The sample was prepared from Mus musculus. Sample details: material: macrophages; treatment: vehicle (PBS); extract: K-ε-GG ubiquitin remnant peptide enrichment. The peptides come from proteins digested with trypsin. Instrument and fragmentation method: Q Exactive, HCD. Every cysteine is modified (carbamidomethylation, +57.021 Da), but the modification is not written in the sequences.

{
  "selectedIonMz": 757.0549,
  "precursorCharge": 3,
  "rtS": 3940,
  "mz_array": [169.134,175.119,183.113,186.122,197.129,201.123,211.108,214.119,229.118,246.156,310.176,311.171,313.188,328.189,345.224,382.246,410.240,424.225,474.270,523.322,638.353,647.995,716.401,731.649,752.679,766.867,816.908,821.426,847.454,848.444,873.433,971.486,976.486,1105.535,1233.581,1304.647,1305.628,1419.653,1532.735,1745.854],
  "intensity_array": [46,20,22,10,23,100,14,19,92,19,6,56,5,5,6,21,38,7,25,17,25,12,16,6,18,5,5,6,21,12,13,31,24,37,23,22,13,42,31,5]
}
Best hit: EVVPVNVLDAQEEMK[GG]EVAR, probability 99%
Precursor mass error: +0.4 ppm; Matched intensity: 89%; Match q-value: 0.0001; Source protein: Bifunctional glutamate/proline--tRNA ligase (Eprs1, Q8CGC7); Position in protein: 514-532; Organism: Mus musculus; Measured neutral mass: 2268.143 Da; Order not fixed by the main ion series: E1-V2, P4-V5
Labelled peaks: 169.134 int. VP-CO, 175.119 y1, 186.122 int. VN-CO, 197.129 int. VP, 201.123 a2, 211.108 b2-H2O, 214.119 int. VN, 229.118 b2, 246.156 y2, 310.176 b3-H2O, 311.171 int. PVN, 313.188 int. VNV, 328.189 b3, 345.224 y3, 410.240 int. VPVN, 424.225 y6++, 474.270 y4, 523.322 int. PVNVL, 638.353 b6, 647.995 y16+++, 716.401 y5, 766.867 y12++, 847.454 y6, 873.433 y14++, 971.486 y16++, 976.486 y7, 1105.535 y8, 1233.581 y9, 1304.647 y10, 1419.653 y11, 1532.735 y12, 1745.854 y14